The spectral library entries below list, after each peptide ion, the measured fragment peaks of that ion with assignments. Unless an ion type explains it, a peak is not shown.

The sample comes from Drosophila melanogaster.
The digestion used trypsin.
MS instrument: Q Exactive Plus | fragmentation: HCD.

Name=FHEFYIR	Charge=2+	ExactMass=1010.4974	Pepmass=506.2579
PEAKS
- [432.722, 100] <y6^2+>
- [727.378, 94] <y5>
- [285.135, 86] <b2>
- [598.336, 36] <y4>
- [86.097, 31] <immonium L/I>
- [110.072, 25] <immonium H>
- [257.140, 25] <a2>
- [175.119, 17] <y1>
- [120.081, 17] <immonium F>
- [414.178, 16] <b3>
- [136.076, 10] <immonium Y>
- [267.109, 6] <int. HE>
- [451.267, 6] <y3>
- [709.368, 5] <y5-H2O>
- [864.442, 4] <y6>
- [497.253, 3] <prec-H2O^2+>
- [102.055, 3] <immonium E>
- [271.177, 3] <y2-NH3>
- [396.168, 3] <b3-H2O>
- [423.717, 3] <y6-H2O^2+>
- [288.203, 3] <y2>
- [84.045, 2] <immonium E-H2O>
- [158.092, 2] <y1-NH3>
- [837.401, 2] <b6>
- [249.098, 2] <int. HE-H2O>
- [239.114, 2] <int. HE-CO>
- [434.243, 2] <y3-NH3>
- [724.309, 2] <b5>
- [440.182, 1] <int. EFY>
END
Reliability: 99%

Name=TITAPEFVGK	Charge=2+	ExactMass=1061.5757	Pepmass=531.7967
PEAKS
- [187.144, 100] <a2>
- [848.451, 43] <y8>
- [86.097, 37] <immonium L/I>
- [215.139, 29] <b2>
- [676.367, 22] <y6>
- [120.081, 12] <immonium F>
- [74.061, 8] <a1>
- [747.406, 8] <y7>
- [129.103, 7] <y1-H2O>
- [338.687, 6] <y6^2+>
- [147.113, 5] <y1>
- [316.187, 5] <b3>
- [522.786, 4] <prec-H2O^2+>
- [84.045, 4] <immonium E-H2O>
- [298.177, 4] <b3-H2O>
- [173.092, 4] <int. TA>
- [369.214, 4] <b4-H2O>
- [204.134, 4] <y2>
- [84.081, 4] <immonium K-NH3>
- [450.271, 4] <y4>
- [374.171, 3] <int. PEF>
- [102.055, 3] <immonium E>
- [145.097, 3] <int. TA-CO>
- [303.202, 3] <y3>
- [473.239, 3] <int. PEFV>
- [130.086, 2] <y1-NH3>
- [197.129, 2] <b2-H2O>
END
Reliability: 99%

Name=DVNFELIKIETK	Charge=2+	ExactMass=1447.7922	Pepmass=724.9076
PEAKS
- [187.108, 100] <a2>
- [329.146, 78] <b3>
- [248.161, 76] <y2>
- [617.857, 75] <y10^2+>
- [120.081, 67] <immonium F>
- [973.594, 58] <y8>
- [262.119, 56] <int. NF>
- [215.103, 54] <b2>
- [129.103, 53] <y1-H2O>
- [844.552, 48] <y7>
- [147.113, 40] <y1>
- [731.467, 36] <y6>
- [1120.663, 33] <y9>
- [490.288, 31] <y4>
- [1234.707, 26] <y10>
- [618.385, 21] <y5>
- [1201.647, 21] <b10>
- [560.835, 21] <y9^2+>
- [234.124, 20] <int. NF-CO>
- [718.341, 20] <b6>
- [476.215, 19] <b4>
- [377.204, 19] <y3>
- [130.087, 17] <y1-NH3>
- [605.258, 17] <b5>
- [391.162, 15] <int. NFE>
- [102.055, 15] <immonium E>
- [831.427, 15] <b7>
- [667.391, 14] <y11^2+>
- [1072.609, 12] <b9>
- [359.194, 11] <y3-H2O>
- [448.218, 11] <a4>
END
Reliability: 99%

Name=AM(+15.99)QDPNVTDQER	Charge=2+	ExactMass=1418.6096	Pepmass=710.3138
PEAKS
- [958.460, 100] <y8>
- [219.080, 46] <b2>
- [648.295, 33] <y5>
- [462.166, 27] <b4>
- [1201.546, 25] <y10>
- [1073.487, 23] <y9>
- [678.313, 17] <prec-CH4SO^2+>
- [347.139, 11] <b3>
- [479.734, 11] <y8^2+>
- [244.093, 10] <int. QD>
- [432.221, 10] <y3>
- [398.168, 10] <b4-CH4SO>
- [1184.521, 9] <y10-NH3>
- [592.272, 8] <y10-H2O^2+>
- [547.248, 8] <y4>
- [155.082, 7] <b2-CH4SO>
- [175.119, 7] <y1>
- [747.363, 7] <y6>
- [772.330, 7] <b7>
- [101.072, 6] <immonium Q>
- [391.128, 6] <int. M(+15.99)QD>
- [701.800, 5] <prec-NH3^2+>
- [283.140, 4] <b3-CH4SO>
- [674.794, 4] <y11^2+>
- [601.277, 4] <y10^2+>
- [276.102, 4] <int. M(+15.99)Q>
- [861.408, 4] <y7>
- [445.139, 4] <b4-NH3>
- [304.162, 3] <y2>
- [941.436, 3] <y8-NH3>
- [212.103, 3] <int. PN>
- [701.304, 3] <prec-H2O^2+>
- [1183.539, 2] <y10-H2O>
- [708.332, 2] <b7-CH4SO>
- [873.380, 2] <b8>
- [940.448, 1] <y8-H2O>
- [471.222, 1] <y8-NH3^2+>
END
Reliability: 99%

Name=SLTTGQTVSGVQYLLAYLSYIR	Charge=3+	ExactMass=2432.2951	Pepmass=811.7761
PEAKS
- [885.483, 100] <y7>
- [814.446, 87] <y6>
- [998.568, 73] <y8>
- [538.299, 59] <y4>
- [651.383, 40] <y5>
- [451.267, 33] <y3>
- [1159.596, 24] <b12>
- [1322.659, 21] <b13>
- [1111.652, 17] <y9>
- [1274.715, 16] <y10>
- [175.119, 15] <y1>
- [173.129, 14] <a2>
- [201.123, 13] <b2>
- [588.299, 11] <b6>
- [788.416, 10] <b8>
- [385.208, 10] <b4-H2O>
- [1031.537, 9] <b11>
- [288.203, 9] <y2>
- [770.404, 9] <b8-H2O>
- [277.155, 7] <int. YL>
- [1304.651, 7] <b13-H2O>
- [249.160, 7] <int. YL-CO>
- [1141.583, 7] <b12-H2O>
- [1402.775, 7] <y11>
- [1013.528, 6] <b11-H2O>
- [570.289, 6] <b6-H2O>
- [302.171, 6] <b3>
- [689.347, 6] <b7>
- [1435.743, 5] <b14>
- [185.128, 5] <int. LA>
- [932.468, 5] <b10>
- [227.175, 5] <int. LL>
- [199.181, 5] <int. LL-CO>
- [914.456, 5] <b10-H2O>
- [372.189, 4] <int. SGVQ>
END
Reliability: 99%